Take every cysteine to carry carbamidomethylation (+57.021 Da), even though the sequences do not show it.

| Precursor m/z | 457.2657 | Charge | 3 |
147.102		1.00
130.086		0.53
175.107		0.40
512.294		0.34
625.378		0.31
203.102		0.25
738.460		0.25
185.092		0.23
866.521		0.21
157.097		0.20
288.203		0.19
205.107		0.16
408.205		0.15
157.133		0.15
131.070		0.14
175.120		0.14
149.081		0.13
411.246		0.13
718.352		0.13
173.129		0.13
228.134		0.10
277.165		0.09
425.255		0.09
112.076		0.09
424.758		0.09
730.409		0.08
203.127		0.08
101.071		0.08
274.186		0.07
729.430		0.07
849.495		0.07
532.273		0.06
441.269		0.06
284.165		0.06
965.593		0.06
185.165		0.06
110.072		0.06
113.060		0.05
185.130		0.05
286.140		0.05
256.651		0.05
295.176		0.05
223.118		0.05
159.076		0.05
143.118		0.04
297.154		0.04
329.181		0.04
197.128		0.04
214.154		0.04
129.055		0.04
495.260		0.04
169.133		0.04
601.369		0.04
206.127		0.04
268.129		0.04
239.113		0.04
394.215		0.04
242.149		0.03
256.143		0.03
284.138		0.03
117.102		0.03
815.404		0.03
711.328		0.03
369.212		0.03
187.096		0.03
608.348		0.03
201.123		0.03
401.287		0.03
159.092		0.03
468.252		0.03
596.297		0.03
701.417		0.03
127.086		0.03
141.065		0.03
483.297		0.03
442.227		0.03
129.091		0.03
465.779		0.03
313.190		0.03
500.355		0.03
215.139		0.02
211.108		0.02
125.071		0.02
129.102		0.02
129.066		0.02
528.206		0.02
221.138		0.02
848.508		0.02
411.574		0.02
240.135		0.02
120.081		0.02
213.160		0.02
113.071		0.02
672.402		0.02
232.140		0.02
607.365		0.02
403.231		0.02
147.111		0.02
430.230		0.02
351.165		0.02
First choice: TTTTVQILTHVR (confidence 0.99)
PTMs: none | Theoretical neutral mass: 1368.7725 Da | Precursor error: +2.0 ppm | Share of listed intensity explained: 37% | Bonds covered: 9 of 11 | Precursor neutral mass: 1368.775 Da | Order not fixed by the main ion series: none
Peak annotations: y1 +R (175.120), y2 +V (274.186), y3 +H (411.246), y3 2+ (206.127), y4 +T (512.294), y4 2+ (256.651), y5 +L (625.378), y5 2+ (313.190), y6 +I (738.460), y7 +Q (866.521), y8 +V (965.593), y8 2+ (483.297), b2 +TT (203.102), y3-NH3 (394.215), y5-H2O (607.365), y5-NH3 (608.348), y7-H2O (848.508), y7-NH3 (849.495), y7-H2O 2+ (424.758), y7-NH3 2+ (425.255), b2-H2O (185.092), b3-H2O (286.140), a2 (175.107), internal-TVQ (329.181), internal-TTVQ (430.230), Imm-Q (101.071), Imm-H (110.072)
Probably co-isolated: VPWEDLR [z=2] - b2 (197.128), y2 (288.203), y3 (403.231), y4 (532.273), y5 (718.352), y6 (815.404)

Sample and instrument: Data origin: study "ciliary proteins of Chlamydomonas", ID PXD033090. Organism: Chlamydomonas reinhardtii. Experimental condition: strain: 21gr (CC-1690, mt+); genotype: wild type; material: cilia. Proteins were proteolysed with trypsin. MS/MS on Q Exactive HF, fragmentation by HCD.